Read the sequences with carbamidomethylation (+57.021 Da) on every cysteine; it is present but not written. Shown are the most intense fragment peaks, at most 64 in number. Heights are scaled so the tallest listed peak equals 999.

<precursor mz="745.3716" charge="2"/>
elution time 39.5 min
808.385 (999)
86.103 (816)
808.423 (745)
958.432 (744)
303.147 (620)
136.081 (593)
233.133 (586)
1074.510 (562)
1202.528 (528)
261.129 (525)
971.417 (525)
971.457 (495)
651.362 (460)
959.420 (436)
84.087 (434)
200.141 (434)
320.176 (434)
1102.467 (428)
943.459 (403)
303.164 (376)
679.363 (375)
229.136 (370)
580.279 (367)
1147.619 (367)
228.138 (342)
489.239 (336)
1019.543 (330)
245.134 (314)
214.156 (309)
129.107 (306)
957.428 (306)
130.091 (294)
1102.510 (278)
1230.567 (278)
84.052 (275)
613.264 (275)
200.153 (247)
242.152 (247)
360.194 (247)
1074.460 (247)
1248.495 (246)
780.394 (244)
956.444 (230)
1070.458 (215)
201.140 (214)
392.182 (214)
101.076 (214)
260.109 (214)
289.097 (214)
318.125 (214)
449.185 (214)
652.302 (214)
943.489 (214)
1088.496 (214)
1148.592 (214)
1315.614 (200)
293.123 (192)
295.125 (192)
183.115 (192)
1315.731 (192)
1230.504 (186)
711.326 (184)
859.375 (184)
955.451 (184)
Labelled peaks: b_2 = 320.176 | b_4 = 580.279 | b_5 = 679.363 | b_6 = 808.385 | b_7 = 971.457 | b_8 = 1102.510 | b_9 = 1230.567 | y_1-17 = 130.091 | b_2-17 = 303.147 | a_5 = 651.362 | a_7 = 943.459 | a_8 = 1074.510
First choice: YRPYVEYMQIK (confident)
Chemical formula: C70H104N16O18S; Monoisotopic mass: 1488.7435 Da; Mass error: -10.0 ppm; Share of listed intensity explained: 25%; Bonds covered: 7 of 10; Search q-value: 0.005; Source protein: Outer membrane protein assembly factor BamD (bamD, O25930); Residues: 154-164; Taxon: Helicobacter pylori; Precursor neutral mass: 1488.729 Da

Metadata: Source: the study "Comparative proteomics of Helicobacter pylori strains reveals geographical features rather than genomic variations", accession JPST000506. The sample: organism: Helicobacter pylori. Proteins were subjected to digestion with trypsin.